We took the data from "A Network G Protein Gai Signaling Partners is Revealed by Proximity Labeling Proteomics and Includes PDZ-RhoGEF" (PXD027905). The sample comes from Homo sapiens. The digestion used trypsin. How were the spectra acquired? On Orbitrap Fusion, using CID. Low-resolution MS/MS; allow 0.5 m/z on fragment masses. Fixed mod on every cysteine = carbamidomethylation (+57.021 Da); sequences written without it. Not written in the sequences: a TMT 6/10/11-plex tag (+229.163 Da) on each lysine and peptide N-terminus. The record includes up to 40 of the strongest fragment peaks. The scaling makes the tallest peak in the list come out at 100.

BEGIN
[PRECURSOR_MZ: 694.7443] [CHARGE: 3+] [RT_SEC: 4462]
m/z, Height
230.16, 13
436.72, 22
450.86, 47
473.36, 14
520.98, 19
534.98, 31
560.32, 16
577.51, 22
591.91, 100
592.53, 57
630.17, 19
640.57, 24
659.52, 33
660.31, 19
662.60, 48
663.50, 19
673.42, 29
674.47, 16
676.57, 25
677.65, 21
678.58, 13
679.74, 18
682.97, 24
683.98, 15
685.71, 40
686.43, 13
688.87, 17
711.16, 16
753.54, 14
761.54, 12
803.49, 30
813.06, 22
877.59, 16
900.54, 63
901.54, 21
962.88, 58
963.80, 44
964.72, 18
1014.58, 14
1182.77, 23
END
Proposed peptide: VEGKPVNPPESNK
Confidence: 99%
Molecular formula: C84[13C]12H159N20[15N]3O27
Theoretical neutral mass: 2081.2089 Da
Share of listed intensity explained: 44%
Backbone bonds with an ion: 7 of 12
Source protein: Trafficking protein particle complex subunit 9 (TRAPPC9, Q96Q05)
Measured neutral mass: 2081.211 Da
Order taken from the database: G3-K4, P5-V6, P9-E10, S11-K13
Fragment assignments: y3 = 577.51, y5 = 803.49, y6 = 900.54, y6++ = 450.86, y7 = 1014.58, y11++ = 813.06, y12++ = 877.59, b4++ = 436.72, b6++ = 534.98, b7 = 1182.77, b7++ = 591.91, b8++ = 640.57, b10++ = 753.54, y2-NH3 = 473.36, y3-NH3 = 560.32, y6 13C = 901.54